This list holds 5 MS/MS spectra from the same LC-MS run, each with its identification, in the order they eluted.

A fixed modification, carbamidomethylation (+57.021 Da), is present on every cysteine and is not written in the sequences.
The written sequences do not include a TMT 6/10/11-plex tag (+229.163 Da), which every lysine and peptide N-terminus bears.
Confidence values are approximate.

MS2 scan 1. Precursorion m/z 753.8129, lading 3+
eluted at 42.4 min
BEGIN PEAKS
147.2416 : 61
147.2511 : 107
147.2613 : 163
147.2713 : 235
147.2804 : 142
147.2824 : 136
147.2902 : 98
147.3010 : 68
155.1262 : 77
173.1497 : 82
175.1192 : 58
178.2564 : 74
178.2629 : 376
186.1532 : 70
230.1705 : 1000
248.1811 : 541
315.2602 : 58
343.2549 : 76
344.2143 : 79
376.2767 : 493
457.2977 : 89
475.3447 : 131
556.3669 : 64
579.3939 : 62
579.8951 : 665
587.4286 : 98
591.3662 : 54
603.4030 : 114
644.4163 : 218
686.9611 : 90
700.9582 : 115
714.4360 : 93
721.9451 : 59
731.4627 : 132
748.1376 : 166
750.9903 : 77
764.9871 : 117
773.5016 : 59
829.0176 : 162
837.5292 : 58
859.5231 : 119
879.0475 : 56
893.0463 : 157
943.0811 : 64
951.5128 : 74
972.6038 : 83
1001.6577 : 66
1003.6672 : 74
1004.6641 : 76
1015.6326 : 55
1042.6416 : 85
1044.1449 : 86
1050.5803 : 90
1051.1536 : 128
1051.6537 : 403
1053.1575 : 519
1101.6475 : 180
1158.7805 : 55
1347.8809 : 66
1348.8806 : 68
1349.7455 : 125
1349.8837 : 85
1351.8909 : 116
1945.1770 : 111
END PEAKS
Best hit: KKVDELQQQVK (99%)
Marked peaks:
BEGIN PEAKS
147.2416 : 61 "unassigned"
147.2511 : 107 "unassigned"
147.2613 : 163 "unassigned"
147.2713 : 235 "unassigned"
147.2804 : 142 "unassigned"
147.2824 : 136 "unassigned"
147.2902 : 98 "unassigned"
147.3010 : 68 "unassigned"
155.1262 : 77 "unassigned"
173.1497 : 82 "unassigned"
175.1192 : 58 "unassigned"
178.2564 : 74 "unassigned"
178.2629 : 376 "unassigned"
186.1532 : 70 "unassigned"
230.1705 : 1000 "whole tag"
248.1811 : 541 "unassigned"
315.2602 : 58 "unassigned"
343.2549 : 76 "unassigned"
344.2143 : 79 "unassigned"
376.2767 : 493 "y1+"
457.2977 : 89 "unassigned"
475.3447 : 131 "y2+"
556.3669 : 64 "unassigned"
579.3939 : 62 "unassigned"
579.8951 : 665 "b4++"
587.4286 : 98 "b1+"
591.3662 : 54 "unassigned"
603.4030 : 114 "y3+"
644.4163 : 218 "b5++"
686.9611 : 90 "unassigned"
700.9582 : 115 "b6++"
714.4360 : 93 "y4-NH3+"
721.9451 : 59 "unassigned"
731.4627 : 132 "y4+"
748.1376 : 166 "precursor-NH3+++"
750.9903 : 77 "unassigned"
764.9871 : 117 "b7++"
773.5016 : 59 "unassigned"
829.0176 : 162 "b8++"
837.5292 : 58 "unassigned"
859.5231 : 119 "y5+"
879.0475 : 56 "unassigned"
893.0463 : 157 "b9++"
943.0811 : 64 "unassigned"
951.5128 : 74 "unassigned"
972.6038 : 83 "y6+"
1001.6577 : 66 "unassigned"
1003.6672 : 74 "unassigned"
1004.6641 : 76 "unassigned"
1015.6326 : 55 "unassigned"
1042.6416 : 85 "unassigned"
1044.1449 : 86 "unassigned"
1050.5803 : 90 "unassigned"
1051.1536 : 128 "unassigned"
1051.6537 : 403 "unassigned"
1053.1575 : 519 "unassigned"
1101.6475 : 180 "y7+"
1158.7805 : 55 "b4+"
1347.8809 : 66 "unassigned"
1348.8806 : 68 "unassigned"
1349.7455 : 125 "unassigned"
1349.8837 : 85 "unassigned"
1351.8909 : 116 "unassigned"
1945.1770 : 111 "unassigned"
END PEAKS

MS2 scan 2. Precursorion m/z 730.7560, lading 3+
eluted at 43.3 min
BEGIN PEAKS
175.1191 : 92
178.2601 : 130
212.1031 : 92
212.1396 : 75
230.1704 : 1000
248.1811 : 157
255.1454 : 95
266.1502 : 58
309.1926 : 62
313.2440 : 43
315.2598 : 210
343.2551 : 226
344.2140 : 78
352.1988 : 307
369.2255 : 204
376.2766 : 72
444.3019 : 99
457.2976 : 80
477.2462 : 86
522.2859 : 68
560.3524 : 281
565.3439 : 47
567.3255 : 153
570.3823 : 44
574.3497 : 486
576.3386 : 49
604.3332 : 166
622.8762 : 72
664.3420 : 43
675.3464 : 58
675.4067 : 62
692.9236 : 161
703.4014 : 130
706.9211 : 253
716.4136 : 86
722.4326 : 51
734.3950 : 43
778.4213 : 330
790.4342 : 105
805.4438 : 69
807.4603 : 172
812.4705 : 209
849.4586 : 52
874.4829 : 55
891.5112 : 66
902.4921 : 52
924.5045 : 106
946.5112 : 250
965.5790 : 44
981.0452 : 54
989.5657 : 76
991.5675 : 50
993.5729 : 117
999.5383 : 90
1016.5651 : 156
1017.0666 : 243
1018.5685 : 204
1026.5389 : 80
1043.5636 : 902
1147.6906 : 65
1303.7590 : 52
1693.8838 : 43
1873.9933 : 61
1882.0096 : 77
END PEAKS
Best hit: ITCVSKPPAPNPTPPR (99%)
Marked peaks:
BEGIN PEAKS
175.1191 : 92 "y1+"
178.2601 : 130 "unassigned"
212.1031 : 92 "int(PN)"
212.1396 : 75 "unassigned"
230.1704 : 1000 "whole tag"
248.1811 : 157 "unassigned"
255.1454 : 95 "y2-NH3+"
266.1502 : 58 "int(PPA)"
309.1926 : 62 "unassigned"
313.2440 : 43 "unassigned"
315.2598 : 210 "a1+"
343.2551 : 226 "b1+"
344.2140 : 78 "unassigned"
352.1988 : 307 "y3-NH3+"
369.2255 : 204 "y3+"
376.2766 : 72 "unassigned"
444.3019 : 99 "b2+"
457.2976 : 80 "unassigned"
477.2462 : 86 "int(PPAPN)"
522.2859 : 68 "y10++"
560.3524 : 281 "unassigned"
565.3439 : 47 "b6-H2O++"
567.3255 : 153 "y5+"
570.3823 : 44 "unassigned"
574.3497 : 486 "b6++"
576.3386 : 49 "a3+"
604.3332 : 166 "b3+"
622.8762 : 72 "b7++"
664.3420 : 43 "y6-NH3+"
675.3464 : 58 "unassigned"
675.4067 : 62 "a4+"
692.9236 : 161 "unassigned"
703.4014 : 130 "b4+"
706.9211 : 253 "b9++"
716.4136 : 86 "unassigned"
722.4326 : 51 "unassigned"
734.3950 : 43 "unassigned"
778.4213 : 330 "y7+"
790.4342 : 105 "b5+"
805.4438 : 69 "unassigned"
807.4603 : 172 "unassigned"
812.4705 : 209 "b11++"
849.4586 : 52 "y8+"
874.4829 : 55 "unassigned"
891.5112 : 66 "unassigned"
902.4921 : 52 "unassigned"
924.5045 : 106 "y15++"
946.5112 : 250 "y9+"
965.5790 : 44 "unassigned"
981.0452 : 54 "unassigned"
989.5657 : 76 "unassigned"
991.5675 : 50 "unassigned"
993.5729 : 117 "unassigned"
999.5383 : 90 "unassigned"
1016.5651 : 156 "unassigned"
1017.0666 : 243 "unassigned"
1018.5685 : 204 "unassigned"
1026.5389 : 80 "y10-NH3+"
1043.5636 : 902 "y10+"
1147.6906 : 65 "b6+"
1303.7590 : 52 "unassigned"
1693.8838 : 43 "unassigned"
1873.9933 : 61 "unassigned"
1882.0096 : 77 "unassigned"
END PEAKS

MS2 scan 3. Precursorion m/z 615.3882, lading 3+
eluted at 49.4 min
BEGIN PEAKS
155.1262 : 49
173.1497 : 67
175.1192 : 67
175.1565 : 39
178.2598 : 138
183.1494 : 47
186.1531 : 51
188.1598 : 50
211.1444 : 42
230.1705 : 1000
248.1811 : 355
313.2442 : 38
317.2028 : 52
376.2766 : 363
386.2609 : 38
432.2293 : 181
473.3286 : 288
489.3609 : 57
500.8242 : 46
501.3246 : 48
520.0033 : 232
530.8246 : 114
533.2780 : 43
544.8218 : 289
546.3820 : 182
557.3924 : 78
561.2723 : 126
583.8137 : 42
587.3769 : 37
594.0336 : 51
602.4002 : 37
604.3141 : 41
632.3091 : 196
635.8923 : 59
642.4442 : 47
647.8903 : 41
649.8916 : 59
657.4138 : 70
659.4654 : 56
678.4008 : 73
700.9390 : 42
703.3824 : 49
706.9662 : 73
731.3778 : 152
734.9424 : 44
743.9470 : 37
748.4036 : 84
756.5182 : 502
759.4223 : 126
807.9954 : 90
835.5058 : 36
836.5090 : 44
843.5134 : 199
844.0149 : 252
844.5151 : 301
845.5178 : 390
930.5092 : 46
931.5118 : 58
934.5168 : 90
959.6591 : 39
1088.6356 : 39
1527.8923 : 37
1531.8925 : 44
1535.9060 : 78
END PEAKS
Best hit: SDEAVKPLGIK (99%)
Marked peaks:
BEGIN PEAKS
155.1262 : 49 "unassigned"
173.1497 : 67 "unassigned"
175.1192 : 67 "unassigned"
175.1565 : 39 "unassigned"
178.2598 : 138 "unassigned"
183.1494 : 47 "unassigned"
186.1531 : 51 "unassigned"
188.1598 : 50 "unassigned"
211.1444 : 42 "unassigned"
230.1705 : 1000 "whole tag"
248.1811 : 355 "unassigned"
313.2442 : 38 "unassigned"
317.2028 : 52 "b1+"
376.2766 : 363 "y1+"
386.2609 : 38 "unassigned"
432.2293 : 181 "b2+"
473.3286 : 288 "unassigned"
489.3609 : 57 "y2+"
500.8242 : 46 "unassigned"
501.3246 : 48 "unassigned"
520.0033 : 232 "unassigned"
530.8246 : 114 "unassigned"
533.2780 : 43 "a3+"
544.8218 : 289 "b6++"
546.3820 : 182 "y3+"
557.3924 : 78 "y6++"
561.2723 : 126 "b3+"
583.8137 : 42 "unassigned"
587.3769 : 37 "unassigned"
594.0336 : 51 "unassigned"
602.4002 : 37 "unassigned"
604.3141 : 41 "a4+"
632.3091 : 196 "b4+"
635.8923 : 59 "unassigned"
642.4442 : 47 "y8++"
647.8903 : 41 "unassigned"
649.8916 : 59 "b8++"
657.4138 : 70 "int(EAVK)"
659.4654 : 56 "y4+"
678.4008 : 73 "b9++"
700.9390 : 42 "unassigned"
703.3824 : 49 "a5+"
706.9662 : 73 "y9++"
731.3778 : 152 "b5+"
734.9424 : 44 "b10++"
743.9470 : 37 "unassigned"
748.4036 : 84 "unassigned"
756.5182 : 502 "y5+"
759.4223 : 126 "unassigned"
807.9954 : 90 "unassigned"
835.5058 : 36 "unassigned"
836.5090 : 44 "unassigned"
843.5134 : 199 "unassigned"
844.0149 : 252 "unassigned"
844.5151 : 301 "unassigned"
845.5178 : 390 "unassigned"
930.5092 : 46 "unassigned"
931.5118 : 58 "unassigned"
934.5168 : 90 "unassigned"
959.6591 : 39 "unassigned"
1088.6356 : 39 "b6+"
1527.8923 : 37 "unassigned"
1531.8925 : 44 "unassigned"
1535.9060 : 78 "unassigned"
END PEAKS

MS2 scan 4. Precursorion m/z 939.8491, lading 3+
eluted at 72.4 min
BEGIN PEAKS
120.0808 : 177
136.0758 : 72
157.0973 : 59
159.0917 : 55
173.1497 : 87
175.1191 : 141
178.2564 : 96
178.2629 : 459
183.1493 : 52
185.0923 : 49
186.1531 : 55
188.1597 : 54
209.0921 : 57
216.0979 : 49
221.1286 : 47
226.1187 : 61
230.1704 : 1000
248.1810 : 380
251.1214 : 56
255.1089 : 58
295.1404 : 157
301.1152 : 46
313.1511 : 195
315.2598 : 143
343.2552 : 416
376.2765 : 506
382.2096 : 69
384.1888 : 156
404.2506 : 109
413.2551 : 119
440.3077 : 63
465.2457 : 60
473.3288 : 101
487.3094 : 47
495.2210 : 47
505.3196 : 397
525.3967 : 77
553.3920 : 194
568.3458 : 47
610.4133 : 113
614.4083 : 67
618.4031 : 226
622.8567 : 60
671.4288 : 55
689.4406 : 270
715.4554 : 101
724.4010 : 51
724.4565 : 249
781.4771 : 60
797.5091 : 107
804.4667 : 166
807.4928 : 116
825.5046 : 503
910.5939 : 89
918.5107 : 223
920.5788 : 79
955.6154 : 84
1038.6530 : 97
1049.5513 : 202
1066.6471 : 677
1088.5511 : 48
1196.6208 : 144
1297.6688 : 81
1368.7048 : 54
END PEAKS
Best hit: LPIGNTIQPSQAATFMNDAIEK (99%)
Marked peaks:
BEGIN PEAKS
120.0808 : 177 "imm. F"
136.0758 : 72 "unassigned"
157.0973 : 59 "int(PS-CO)"
159.0917 : 55 "unassigned"
173.1497 : 87 "unassigned"
175.1191 : 141 "unassigned"
178.2564 : 96 "unassigned"
178.2629 : 459 "unassigned"
183.1493 : 52 "unassigned"
185.0923 : 49 "int(PS)"
186.1531 : 55 "unassigned"
188.1597 : 54 "unassigned"
209.0921 : 57 "unassigned"
216.0979 : 49 "int(NT)"
221.1286 : 47 "unassigned"
226.1187 : 61 "int(QP)"
230.1704 : 1000 "whole tag"
248.1810 : 380 "unassigned"
251.1214 : 56 "unassigned"
255.1089 : 58 "unassigned"
295.1404 : 157 "int(QPS-H2O)"
301.1152 : 46 "int(NDA)"
313.1511 : 195 "int(QPS)"
315.2598 : 143 "a1+"
343.2552 : 416 "b1+"
376.2765 : 506 "y1+"
382.2096 : 69 "int(PIGN)"
384.1888 : 156 "int(PSQA)"
404.2506 : 109 "unassigned"
413.2551 : 119 "unassigned"
440.3077 : 63 "b2+"
465.2457 : 60 "unassigned"
473.3288 : 101 "unassigned"
487.3094 : 47 "y2-H2O+"
495.2210 : 47 "unassigned"
505.3196 : 397 "y2+"
525.3967 : 77 "a3+"
553.3920 : 194 "b3+"
568.3458 : 47 "unassigned"
610.4133 : 113 "b4+"
614.4083 : 67 "unassigned"
618.4031 : 226 "y3+"
622.8567 : 60 "unassigned"
671.4288 : 55 "y4-H2O+"
689.4406 : 270 "y4+"
715.4554 : 101 "unassigned"
724.4010 : 51 "unassigned"
724.4565 : 249 "b5+"
781.4771 : 60 "unassigned"
797.5091 : 107 "a6+"
804.4667 : 166 "y5+"
807.4928 : 116 "b6-H2O+"
825.5046 : 503 "b6+"
910.5939 : 89 "unassigned"
918.5107 : 223 "y6+"
920.5788 : 79 "b7-H2O+"
955.6154 : 84 "unassigned"
1038.6530 : 97 "a8+"
1049.5513 : 202 "y7+"
1066.6471 : 677 "b8+"
1088.5511 : 48 "unassigned"
1196.6208 : 144 "y8+"
1297.6688 : 81 "y9+"
1368.7048 : 54 "y10+"
END PEAKS

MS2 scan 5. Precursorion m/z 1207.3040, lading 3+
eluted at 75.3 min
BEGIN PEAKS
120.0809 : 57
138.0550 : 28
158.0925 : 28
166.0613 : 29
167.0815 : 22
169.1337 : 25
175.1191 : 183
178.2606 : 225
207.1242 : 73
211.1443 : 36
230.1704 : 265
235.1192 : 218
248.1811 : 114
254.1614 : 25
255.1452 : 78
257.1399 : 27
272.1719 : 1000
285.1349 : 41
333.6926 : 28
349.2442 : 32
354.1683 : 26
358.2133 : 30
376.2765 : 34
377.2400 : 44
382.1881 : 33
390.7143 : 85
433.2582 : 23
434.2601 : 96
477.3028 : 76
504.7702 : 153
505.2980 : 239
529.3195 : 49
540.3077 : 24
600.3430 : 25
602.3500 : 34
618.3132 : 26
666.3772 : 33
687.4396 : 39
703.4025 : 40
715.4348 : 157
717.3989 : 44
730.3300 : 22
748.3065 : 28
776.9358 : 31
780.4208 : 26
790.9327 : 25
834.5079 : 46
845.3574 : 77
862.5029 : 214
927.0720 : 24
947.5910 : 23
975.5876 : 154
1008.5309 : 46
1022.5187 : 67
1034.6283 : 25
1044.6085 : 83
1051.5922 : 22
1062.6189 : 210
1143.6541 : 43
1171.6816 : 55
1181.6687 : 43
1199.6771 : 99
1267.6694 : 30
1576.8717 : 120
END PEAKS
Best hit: FGAPLFLSHPHFYNADPVLSEAVLGLNPDPR (99%)
Marked peaks:
BEGIN PEAKS
120.0809 : 57 "imm. F"
138.0550 : 28 "unassigned"
158.0925 : 28 "y1-NH3+"
166.0613 : 29 "unassigned"
167.0815 : 22 "unassigned"
169.1337 : 25 "unassigned"
175.1191 : 183 "y1+"
178.2606 : 225 "unassigned"
207.1242 : 73 "int(HP-CO)"
211.1443 : 36 "int(PL)"
230.1704 : 265 "whole tag"
235.1192 : 218 "int(HP)"
248.1811 : 114 "unassigned"
254.1614 : 25 "y2-H2O+"
255.1452 : 78 "y2-NH3+"
257.1399 : 27 "int(HF-CO)"
272.1719 : 1000 "y2+"
285.1349 : 41 "int(HF)"
333.6926 : 28 "unassigned"
349.2442 : 32 "a1+"
354.1683 : 26 "unassigned"
358.2133 : 30 "int(PLF)"
376.2765 : 34 "unassigned"
377.2400 : 44 "b1+"
382.1881 : 33 "int(PHF)"
390.7143 : 85 "unassigned"
433.2582 : 23 "unassigned"
434.2601 : 96 "b2+"
477.3028 : 76 "a3+"
504.7702 : 153 "unassigned"
505.2980 : 239 "b3+"
529.3195 : 49 "unassigned"
540.3077 : 24 "unassigned"
600.3430 : 25 "b9++"
602.3500 : 34 "b4+"
618.3132 : 26 "unassigned"
666.3772 : 33 "unassigned"
687.4396 : 39 "a5+"
703.4025 : 40 "unassigned"
715.4348 : 157 "b5+"
717.3989 : 44 "b11++"
730.3300 : 22 "int(PHFYNA)"
748.3065 : 28 "unassigned"
776.9358 : 31 "unassigned"
780.4208 : 26 "y15-NH3++"
790.9327 : 25 "b12++"
834.5079 : 46 "a6+"
845.3574 : 77 "unassigned"
862.5029 : 214 "b6+"
927.0720 : 24 "unassigned"
947.5910 : 23 "a7+"
975.5876 : 154 "b7+"
1008.5309 : 46 "unassigned"
1022.5187 : 67 "b16++"
1034.6283 : 25 "a8+"
1044.6085 : 83 "b8-H2O+"
1051.5922 : 22 "y10+"
1062.6189 : 210 "b8+"
1143.6541 : 43 "unassigned"
1171.6816 : 55 "a9+"
1181.6687 : 43 "b9-H2O+"
1199.6771 : 99 "b9+"
1267.6694 : 30 "y12+"
1576.8717 : 120 "y15+"
END PEAKS

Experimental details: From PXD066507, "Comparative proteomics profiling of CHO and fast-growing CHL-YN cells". Sample species: Cricetulus griseus. The sample: tmt channels: CHO-K1-IgG cells, CHL-YN-IgG cells, lung tissue (triplicates); fraction: 24. Protease used: trypsin. Instrument = Orbitrap Fusion Lumos; fragmentation = HCD.